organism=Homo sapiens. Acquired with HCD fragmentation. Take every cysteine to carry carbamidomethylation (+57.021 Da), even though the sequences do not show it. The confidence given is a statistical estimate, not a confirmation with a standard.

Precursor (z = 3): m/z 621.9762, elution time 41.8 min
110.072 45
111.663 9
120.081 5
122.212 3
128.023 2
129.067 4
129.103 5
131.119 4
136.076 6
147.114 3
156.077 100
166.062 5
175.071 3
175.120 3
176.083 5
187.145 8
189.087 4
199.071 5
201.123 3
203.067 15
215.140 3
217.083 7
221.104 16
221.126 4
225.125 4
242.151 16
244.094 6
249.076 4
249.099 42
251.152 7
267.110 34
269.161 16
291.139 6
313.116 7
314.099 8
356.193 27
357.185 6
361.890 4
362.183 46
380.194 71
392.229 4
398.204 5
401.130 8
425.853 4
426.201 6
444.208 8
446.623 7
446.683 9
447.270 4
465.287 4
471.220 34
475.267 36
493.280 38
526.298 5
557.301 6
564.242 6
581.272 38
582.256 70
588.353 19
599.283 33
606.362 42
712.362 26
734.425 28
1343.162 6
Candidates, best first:
1. EHLLLQSDDTIQDSLH (99%)
Modified residues: none
Matched intensity: 83%
Cleavages seen: 11 of 15
Protein: Outer dynein arm-docking complex subunit 3 (ODAD3, A5D8V7)
Position in protein: 325-340
Protein's organism: Homo sapiens
Precursor neutral mass: 1862.907 Da
Order not fixed by the main ion series: E1-H2, S7-T10
Ions assigned: imm. H (110.072), y_1 (156.077), internal SD-CO (175.071), internal TI-CO (187.145), internal DT-CO (189.087), internal DT-H2O (199.071), internal SL (201.123), internal SD (203.067), internal TI (215.140), internal DT (217.083), internal LQ (242.151), internal QD (244.094), b_2-H2O (249.099), y_2-H2O (251.152), b_2 (267.110), y_2 (269.161), y_5-H2O++ (291.139), y_3 (356.193), b_3-H2O (362.183), b_3 (380.194), y_7-H2O++ (398.204), internal LQSD (444.208), a_4 (465.287), y_4 (471.220), b_4-H2O (475.267), b_4 (493.280), y_5-H2O (581.272), y_5-NH3 (582.256), b_5-H2O (588.353), y_5 (599.283), b_5 (606.362), y_6 (712.362), b_6 (734.425)